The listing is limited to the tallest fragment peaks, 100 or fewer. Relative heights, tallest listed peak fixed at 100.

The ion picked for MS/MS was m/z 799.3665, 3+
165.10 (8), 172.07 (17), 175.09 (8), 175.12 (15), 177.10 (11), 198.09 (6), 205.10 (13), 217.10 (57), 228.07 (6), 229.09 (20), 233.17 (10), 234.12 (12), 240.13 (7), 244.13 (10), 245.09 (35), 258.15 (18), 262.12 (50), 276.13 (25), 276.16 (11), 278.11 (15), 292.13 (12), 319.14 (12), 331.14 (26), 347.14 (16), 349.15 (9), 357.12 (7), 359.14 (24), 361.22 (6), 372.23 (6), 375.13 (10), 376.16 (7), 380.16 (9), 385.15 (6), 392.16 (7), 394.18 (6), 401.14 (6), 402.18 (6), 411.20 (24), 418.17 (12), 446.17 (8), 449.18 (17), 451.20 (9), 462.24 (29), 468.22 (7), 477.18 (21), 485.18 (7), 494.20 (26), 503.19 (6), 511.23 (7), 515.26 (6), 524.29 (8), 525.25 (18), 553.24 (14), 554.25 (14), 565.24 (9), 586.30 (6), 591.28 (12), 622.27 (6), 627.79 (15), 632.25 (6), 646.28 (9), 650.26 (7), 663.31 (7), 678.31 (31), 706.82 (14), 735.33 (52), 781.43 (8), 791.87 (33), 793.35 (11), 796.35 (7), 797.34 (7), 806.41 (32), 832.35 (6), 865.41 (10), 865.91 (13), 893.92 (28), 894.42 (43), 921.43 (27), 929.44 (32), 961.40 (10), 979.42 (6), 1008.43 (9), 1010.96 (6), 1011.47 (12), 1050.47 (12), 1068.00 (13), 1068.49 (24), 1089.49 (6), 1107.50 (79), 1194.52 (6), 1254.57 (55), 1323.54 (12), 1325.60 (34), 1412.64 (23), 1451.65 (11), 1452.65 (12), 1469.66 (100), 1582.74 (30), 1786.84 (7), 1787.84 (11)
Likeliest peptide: FNGGYAGFIGSAFGEDKSEWEK
Match confidence: 0.99
Modified residues: none | Molecular formula: C110H150N26O35 | Calculated mass: 2395.0757 Da | Explained intensity: 68% | Bond coverage: 18 of 21 | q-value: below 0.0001 | Residues the ladder does not order: F1-N2, W20-K22
Marked peaks: 1469.66 y13, 1107.50 y9, 1254.57 y10, 735.33 y13++, 262.12 b2, 894.42 y16++ 13C, 245.09 b2-NH3, 1325.60 y11, 791.87 y14++, 806.41 y6, 929.44 y17++, 678.31 y5, 1582.74 y14, 462.24 y3, 893.92 y16++, 921.43 y7, 331.14 y5-NH3++, 359.14 b4-NH3, 1068.49 y20++ 13C, 1412.64 y12, 229.09 int(NGG), 258.15 y2-H2O, 172.07 int(NG), 278.11 int(GGY), 627.79 y10++, 554.25 y9++, 706.82 y12++, 865.91 y15++ 13C, 205.10 int(GF), 1068.00 y20++, 292.13 int(GYA), 319.14 b3, 1050.47 y8, 1452.65 y13-NH3, 234.12 a2, 591.28 y4, 1787.84 y16 13C, 1451.65 y13-H2O, 177.10 int(GF-CO), 244.13 int(DK), 865.41 y15++, 349.15 int(GGYA), 663.31 y11++, 796.35 b8-H2O, 1786.84 y16, 392.16 int(NGGY), 376.16 b4, 797.34 b8-NH3, 650.26 b7-NH3, 1089.49 y9-H2O, 1010.96 y18++

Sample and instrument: In terms of species, the sample is from Fusarium graminearum. Recorded for this sample: extract: stress granule-enriched fraction. Digestion of the proteins employed trypsin. The spectra were recorded on Q Exactive.